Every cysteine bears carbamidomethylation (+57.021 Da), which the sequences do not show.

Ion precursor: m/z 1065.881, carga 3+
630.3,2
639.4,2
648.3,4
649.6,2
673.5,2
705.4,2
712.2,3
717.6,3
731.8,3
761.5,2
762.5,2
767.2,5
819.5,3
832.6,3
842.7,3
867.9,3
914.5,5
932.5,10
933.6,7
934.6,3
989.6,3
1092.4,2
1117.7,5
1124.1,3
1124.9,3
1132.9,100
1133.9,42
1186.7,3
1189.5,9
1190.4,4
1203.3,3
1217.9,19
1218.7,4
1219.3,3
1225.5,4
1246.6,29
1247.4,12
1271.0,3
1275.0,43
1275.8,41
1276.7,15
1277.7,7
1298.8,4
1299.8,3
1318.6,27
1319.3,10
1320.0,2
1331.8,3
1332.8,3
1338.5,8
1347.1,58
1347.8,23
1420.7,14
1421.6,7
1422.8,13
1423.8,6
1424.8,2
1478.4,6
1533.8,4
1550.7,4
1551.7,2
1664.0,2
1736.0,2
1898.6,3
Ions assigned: [(673.5, "y5"), (1422.8, "y11"), (1550.7, "y12 +Q"), (1664.0, "y13 +I"), (832.6, "y13^2+"), (1132.9, "y19^2+"), (1189.5, "y20^2+ +L"), (1217.9, "y21^2+ +G"), (1246.6, "y22^2+ +G"), (1275.0, "y23^2+ +G"), (1318.6, "y24^2+ +S"), (1347.1, "y25^2+ +G"), (1420.7, "y26^2+ +F"), (648.3, "b7"), (705.4, "b8 +G"), (932.5, "b11 +GGL"), (1298.8, "b15"), (1533.8, "y12-NH3"), (630.3, "b7-H2O"), (914.5, "b11-H2O"), (933.6, "b11 isotope"), (1299.8, "b15 isotope"), (1423.8, "y11 isotope"), (1551.7, "y12 isotope")]
Hits:
* VAADFGSGGGLPGVIYAIQFPNVEYHLFEK: 99%
Calculated mass: 3194.6077 Da; Protein: Ribosomal RNA small subunit methyltransferase G 1 (rsmG1, Q6MQY9); Precursor neutral mass: 3194.621 Da; Residues whose order the peaks leave open: V1-D4, P12-I15, Y16-A17, F20-Y25, H26-K30

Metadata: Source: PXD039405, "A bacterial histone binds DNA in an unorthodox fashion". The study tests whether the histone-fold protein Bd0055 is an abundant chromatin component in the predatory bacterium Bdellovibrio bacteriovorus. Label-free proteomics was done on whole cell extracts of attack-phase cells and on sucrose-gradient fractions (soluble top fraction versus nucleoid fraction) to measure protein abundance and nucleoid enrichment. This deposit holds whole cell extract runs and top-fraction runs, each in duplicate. Conditions of this sample: organism: Bdellovibrio bacteriovorus; material: cells; extract: sucrose gradient top fraction (soluble cytosolic proteins); method: LTQ Orbitrap Velos, CID, 120 min stepped gradient. Digest: trypsin. Fragmentation mode: CID. Fragments were measured at unit resolution, so match them within 0.5 m/z.